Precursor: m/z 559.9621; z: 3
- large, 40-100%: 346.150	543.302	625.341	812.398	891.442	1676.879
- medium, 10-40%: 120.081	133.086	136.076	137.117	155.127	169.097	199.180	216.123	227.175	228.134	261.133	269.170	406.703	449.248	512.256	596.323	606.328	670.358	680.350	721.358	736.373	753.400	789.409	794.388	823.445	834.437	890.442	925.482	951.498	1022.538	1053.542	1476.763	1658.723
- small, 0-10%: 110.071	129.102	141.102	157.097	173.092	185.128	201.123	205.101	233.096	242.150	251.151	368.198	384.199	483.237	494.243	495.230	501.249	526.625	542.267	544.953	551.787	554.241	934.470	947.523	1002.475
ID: TMLHLTDIQLQDNK(+8)
Match probability: 99%
Mods: a heavy SILAC label on K14 | Molecular formula: C65[13C]6H120N18[15N]2O24S | Calculated monoisotopic mass: 1676.8647 Da | Error: -0.1 ppm | Explained intensity: 37% | Backbone bonds with an ion: 10 of 13 | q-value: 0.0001 | Species: Homo sapiens | Measured neutral mass: 1676.864 Da
Fragment ions: 812.398 b(7) | 625.341 y(5) | 925.482 b(8) | 736.373 y(6)-NH3 | 1053.542 b(9) | 753.400 y(6) | 512.256 y(4) | 269.170 y(2) | 596.323 b(5) | 794.388 b(7)-H2O | 137.117 y(1)-H2O | 155.127 y(1) | 406.703 b(7)++ | 205.101 a(2) | 495.230 y(4)-NH3 | 384.199 y(3) | 110.071 imm. H | 483.237 b(4) | 494.243 y(4)-H2O | 368.198 y(6)-H2O++ | 233.096 b(2)

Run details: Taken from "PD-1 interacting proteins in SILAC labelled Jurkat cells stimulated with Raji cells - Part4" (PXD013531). Organism: Homo sapiens. Recorded for this sample: strain: Jurkat T cells with heavy-labelled Raji B cells; material: PD-1-OST affinity-purified complexes from cell lysate; extract: Strep-Tactin affinity purification. Peptides were generated by digestion with trypsin. MS instrument: Orbitrap Fusion Lumos. Multiply charged fragments may be listed at their singly charged m/z, since the data were charge-deconvoluted.